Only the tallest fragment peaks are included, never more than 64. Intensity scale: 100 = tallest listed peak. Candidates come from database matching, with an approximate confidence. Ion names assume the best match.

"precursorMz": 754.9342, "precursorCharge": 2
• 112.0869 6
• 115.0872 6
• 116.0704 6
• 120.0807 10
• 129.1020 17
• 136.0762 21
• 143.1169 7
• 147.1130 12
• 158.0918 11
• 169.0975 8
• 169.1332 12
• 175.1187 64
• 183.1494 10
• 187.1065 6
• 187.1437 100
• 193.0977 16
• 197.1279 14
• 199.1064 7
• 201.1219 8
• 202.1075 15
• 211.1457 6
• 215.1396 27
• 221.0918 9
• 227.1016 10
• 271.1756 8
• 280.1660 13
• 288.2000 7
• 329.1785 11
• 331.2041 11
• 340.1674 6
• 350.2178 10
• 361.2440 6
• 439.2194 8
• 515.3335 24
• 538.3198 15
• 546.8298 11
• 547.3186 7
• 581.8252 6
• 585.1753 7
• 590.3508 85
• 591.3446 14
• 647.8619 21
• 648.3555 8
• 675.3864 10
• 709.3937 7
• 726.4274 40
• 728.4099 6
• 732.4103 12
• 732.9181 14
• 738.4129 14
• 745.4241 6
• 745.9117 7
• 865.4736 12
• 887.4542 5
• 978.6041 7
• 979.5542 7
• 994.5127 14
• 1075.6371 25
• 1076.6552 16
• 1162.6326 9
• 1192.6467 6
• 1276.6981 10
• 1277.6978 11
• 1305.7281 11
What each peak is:
175.1187: y1
288.2000: y2
515.3335: y4
726.4274: y6
546.8298: y9^2
590.3508: y10^2
647.8619: y11^2
215.1396: b2
994.5127: b9
158.0918: y1-NH3
271.1756: y2-NH3
709.3937: y6-NH3
1075.6371: y9-NH3
538.3198: y9-NH3^2
1276.6981: y11-H2O
1277.6978: y11-NH3
197.1279: b2-H2O
187.1437: a2
745.9117: parent-H2O^2
183.1494: int. PL-CO
211.1457: int. PL
112.0869: Imm-R-NH3
Assignment: TIN(+0.98)SPLRPNQVIR (0.95)
Modifications: deamidation on N3; Chemical formula: C65H113N21O20; Calculated monoisotopic mass: 1507.8471 Da; Precursor error: +4.5 ppm; Explained intensity: 56%; Measured neutral mass: 1507.854 Da

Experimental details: The sample was prepared from Mus musculus. Experimental condition: material: cerebral cortex; genotype: 14-3-3θ S232A knock-in; sex: male; time: 3 months of age; extract: anti-14-3-3θ immunoprecipitation. Proteins were subjected to digestion with trypsin. These are HCD spectra acquired on LTQ Orbitrap Velos.